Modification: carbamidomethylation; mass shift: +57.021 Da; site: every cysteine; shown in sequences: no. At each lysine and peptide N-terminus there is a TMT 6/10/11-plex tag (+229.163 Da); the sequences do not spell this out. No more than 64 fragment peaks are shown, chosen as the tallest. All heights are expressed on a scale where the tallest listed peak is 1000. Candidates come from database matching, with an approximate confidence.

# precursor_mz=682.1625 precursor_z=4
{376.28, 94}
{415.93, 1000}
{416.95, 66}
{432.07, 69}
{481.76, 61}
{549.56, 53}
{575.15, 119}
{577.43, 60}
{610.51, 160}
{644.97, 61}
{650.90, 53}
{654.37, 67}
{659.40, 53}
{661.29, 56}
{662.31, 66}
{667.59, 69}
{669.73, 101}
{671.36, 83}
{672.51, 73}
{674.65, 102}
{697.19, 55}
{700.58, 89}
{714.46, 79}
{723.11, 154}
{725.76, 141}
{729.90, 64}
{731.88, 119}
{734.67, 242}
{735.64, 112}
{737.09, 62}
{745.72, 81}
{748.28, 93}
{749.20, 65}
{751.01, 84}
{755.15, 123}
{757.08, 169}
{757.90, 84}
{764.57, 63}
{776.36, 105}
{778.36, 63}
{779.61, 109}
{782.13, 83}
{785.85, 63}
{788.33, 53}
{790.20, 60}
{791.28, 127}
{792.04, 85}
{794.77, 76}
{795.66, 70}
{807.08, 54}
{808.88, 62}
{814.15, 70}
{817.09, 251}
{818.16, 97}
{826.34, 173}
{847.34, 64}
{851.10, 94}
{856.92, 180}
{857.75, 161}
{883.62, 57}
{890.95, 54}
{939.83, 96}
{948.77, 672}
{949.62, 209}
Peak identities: y3^2+ at 415.93 | b13^2+ at 948.77 | b9^2+ or b2 at 734.67 | b7^2+ at 610.51 | b10^2+ at 791.28 | b6^2+ at 575.15 | y1 at 376.28 | b10-H2O^2+ at 782.13
Top candidate: FKEVGEAFTILSDPKK
Est. probability: 0.98
Modifications: only the fixed ones
Calculated mass: 2724.6237 Da
Intensity explained: 33%
Cleavages seen: 5 of 15
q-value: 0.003
Source protein: DnaJ homolog subfamily C member 7 (DNAJC7, Q99615)
Position in protein: 428-443
Order not shown by the fragments: F1-E6, F8-I10, L11-D13, P14-K15

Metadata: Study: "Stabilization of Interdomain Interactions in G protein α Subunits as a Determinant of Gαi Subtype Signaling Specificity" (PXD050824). The sample was taken from Homo sapiens. Proteolysis: trypsin. Instrument: Orbitrap Fusion; fragmentation: CID. MS2 resolution: low (0.5 m/z tolerance).